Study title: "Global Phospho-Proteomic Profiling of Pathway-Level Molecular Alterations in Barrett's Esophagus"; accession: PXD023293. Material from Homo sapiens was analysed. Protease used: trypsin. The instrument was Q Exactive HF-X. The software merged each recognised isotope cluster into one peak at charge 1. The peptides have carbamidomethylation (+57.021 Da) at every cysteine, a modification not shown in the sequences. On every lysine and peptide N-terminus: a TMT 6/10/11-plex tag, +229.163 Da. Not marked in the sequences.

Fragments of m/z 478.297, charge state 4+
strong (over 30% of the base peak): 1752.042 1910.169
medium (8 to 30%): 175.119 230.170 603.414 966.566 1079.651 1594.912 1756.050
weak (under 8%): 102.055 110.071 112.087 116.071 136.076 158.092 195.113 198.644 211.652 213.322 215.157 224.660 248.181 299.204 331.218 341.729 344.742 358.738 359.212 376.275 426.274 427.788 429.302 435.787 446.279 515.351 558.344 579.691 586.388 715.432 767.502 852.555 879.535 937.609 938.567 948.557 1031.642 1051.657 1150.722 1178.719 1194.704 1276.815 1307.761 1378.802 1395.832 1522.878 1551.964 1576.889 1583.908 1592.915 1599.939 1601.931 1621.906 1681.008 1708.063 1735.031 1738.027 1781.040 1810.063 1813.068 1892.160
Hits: {"EKYSLVEAKR": 0.99}
PTMs: only the fixed ones; Formula: C78[13C]12H151N18[15N]3O23; Theoretical neutral mass: 1909.1605 Da; Cleavages seen: 9 of 9; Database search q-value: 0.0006; Source protein: Desmoplakin (DSP, P15924); Protein positions: 2027-2036; Observed mass: 1909.159 Da; Residues the ladder does not order: none
Identified fragments: {"precursor": 1910.17, "intact tag": 230.17, "b5": 1079.65, "b4": 966.57, "y1": 175.12, "y3": 603.41, "b7": 1307.76, "b6": 1178.72, "a5": 1051.66, "y9": 1551.96, "y8": 1194.70, "Imm-Y": 136.08, "b3": 879.54, "y4-17": 715.43, "y7": 1031.64, "b4-18": 948.56, "b1": 359.21, "a4": 938.57, "internal EAK": 558.34, "b8": 1378.80, "b2^2": 358.74, "y2-17": 515.35, "Imm-E": 102.06, "y3-17": 586.39, "a6": 1150.72, "a1": 331.22, "y1-17": 158.09, "Imm-R-17": 112.09}